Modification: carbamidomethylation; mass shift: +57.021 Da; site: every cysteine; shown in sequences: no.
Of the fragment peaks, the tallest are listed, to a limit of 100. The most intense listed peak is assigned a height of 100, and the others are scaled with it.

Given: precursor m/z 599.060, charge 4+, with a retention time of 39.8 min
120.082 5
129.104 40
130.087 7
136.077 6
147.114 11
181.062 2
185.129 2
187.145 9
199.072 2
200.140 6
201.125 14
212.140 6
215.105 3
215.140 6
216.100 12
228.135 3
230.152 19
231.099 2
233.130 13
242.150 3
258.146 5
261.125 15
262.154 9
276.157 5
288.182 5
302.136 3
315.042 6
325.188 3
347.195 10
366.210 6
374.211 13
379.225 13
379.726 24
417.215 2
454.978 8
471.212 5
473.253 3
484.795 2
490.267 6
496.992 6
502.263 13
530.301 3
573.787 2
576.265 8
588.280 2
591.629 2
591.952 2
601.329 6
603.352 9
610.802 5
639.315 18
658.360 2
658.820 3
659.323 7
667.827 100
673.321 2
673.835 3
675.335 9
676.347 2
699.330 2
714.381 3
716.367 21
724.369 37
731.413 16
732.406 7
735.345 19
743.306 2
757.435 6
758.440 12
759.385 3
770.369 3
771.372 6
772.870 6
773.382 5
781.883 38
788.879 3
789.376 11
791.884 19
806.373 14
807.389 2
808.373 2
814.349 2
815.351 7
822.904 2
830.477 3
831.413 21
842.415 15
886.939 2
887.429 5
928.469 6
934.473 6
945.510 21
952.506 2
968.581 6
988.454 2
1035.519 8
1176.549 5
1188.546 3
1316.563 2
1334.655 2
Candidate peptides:
* TKPYIQVDIGGGQTKTFAPEEI selected as M+1	probable, 90%
Calculated monoisotopic mass: 2391.2322 Da | Share of listed intensity explained: 47% | Bond coverage: 12 of 21 | From protein: Endoplasmic reticulum chaperone BiP (HSPA5, P11021) | Location: 124-145 | Species: Homo sapiens | Stretches of unproven order: T1-K2, P3-Y4, G12-Q13, T16-I22
Assigned peaks: F immonium = 120.082, Y immonium = 136.077, QV-CO internal = 200.140, b2-H2O = 212.140, QV internal = 228.135, b2 = 230.152, IQ internal = 242.150, b6^2 = 366.210, b8^2 = 473.253, b4 = 490.267, PYIQ internal = 502.263, y10-NH3^2 = 573.787, PYIQV internal = 601.329, b5 = 603.352, y11^2 = 610.802, y12^2 = 639.315, y13-H2O^2 = 658.820, y13-NH3^2 = 659.323, y13^2 = 667.827, b6-NH3 = 714.381, y14^2 = 724.369, b6 = 731.413, y15-H2O^2 = 772.870, y15-NH3^2 = 773.382, y15^2 = 781.883, y7 = 806.373, y16-NH3^2 = 822.904, b7 = 830.477, y16^2 = 831.413, y17-NH3^2 = 886.939, b8-NH3 = 928.469, y8 = 934.473, b8 = 945.510, y9 = 1035.519, y13 = 1334.655

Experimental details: Organism(s): Homo sapiens. Acquired with HCD fragmentation.